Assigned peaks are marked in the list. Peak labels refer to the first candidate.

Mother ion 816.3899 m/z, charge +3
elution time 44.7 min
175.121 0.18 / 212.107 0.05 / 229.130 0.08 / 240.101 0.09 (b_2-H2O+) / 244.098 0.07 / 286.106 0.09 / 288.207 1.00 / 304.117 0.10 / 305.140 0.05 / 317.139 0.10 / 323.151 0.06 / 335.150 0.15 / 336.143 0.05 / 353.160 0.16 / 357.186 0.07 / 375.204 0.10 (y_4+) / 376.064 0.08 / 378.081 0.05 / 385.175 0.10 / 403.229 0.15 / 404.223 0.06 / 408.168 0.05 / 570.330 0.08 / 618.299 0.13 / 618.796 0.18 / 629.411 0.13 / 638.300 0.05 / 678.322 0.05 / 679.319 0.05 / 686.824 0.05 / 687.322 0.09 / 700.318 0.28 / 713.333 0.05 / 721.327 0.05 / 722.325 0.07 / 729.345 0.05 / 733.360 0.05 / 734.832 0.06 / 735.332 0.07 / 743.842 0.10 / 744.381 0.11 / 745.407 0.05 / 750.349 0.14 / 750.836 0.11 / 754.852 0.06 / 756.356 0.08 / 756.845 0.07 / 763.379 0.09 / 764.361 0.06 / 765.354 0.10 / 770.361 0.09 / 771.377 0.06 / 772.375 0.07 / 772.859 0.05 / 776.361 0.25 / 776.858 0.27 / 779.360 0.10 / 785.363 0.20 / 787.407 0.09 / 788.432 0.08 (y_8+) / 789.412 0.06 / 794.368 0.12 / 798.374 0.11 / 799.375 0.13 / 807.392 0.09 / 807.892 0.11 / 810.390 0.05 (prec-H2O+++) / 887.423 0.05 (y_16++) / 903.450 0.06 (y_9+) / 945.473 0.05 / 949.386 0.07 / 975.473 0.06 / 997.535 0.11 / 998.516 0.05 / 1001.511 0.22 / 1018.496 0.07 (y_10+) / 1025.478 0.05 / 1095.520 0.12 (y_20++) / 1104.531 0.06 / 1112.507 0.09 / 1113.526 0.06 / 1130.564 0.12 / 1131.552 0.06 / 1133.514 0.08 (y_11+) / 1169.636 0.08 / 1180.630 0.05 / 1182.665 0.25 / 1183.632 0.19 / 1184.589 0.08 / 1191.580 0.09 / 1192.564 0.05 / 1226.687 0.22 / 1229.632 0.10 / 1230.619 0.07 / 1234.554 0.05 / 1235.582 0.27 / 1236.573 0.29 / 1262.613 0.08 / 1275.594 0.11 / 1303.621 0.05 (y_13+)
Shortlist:
1) EQTTVDHFWGLDDDGDLKGGNK	0.90
Elemental formula: C105H155N29O39 | Theoretical neutral mass: 2446.1037 Da | Error: +18.0 ppm | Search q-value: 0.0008

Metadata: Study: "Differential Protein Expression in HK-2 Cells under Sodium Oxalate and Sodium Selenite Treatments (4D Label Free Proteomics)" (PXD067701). The sample originates from Homo sapiens. For digestion, trypsin was used. Fragmentation was carried out by HCD, with Q Exactive as the instrument.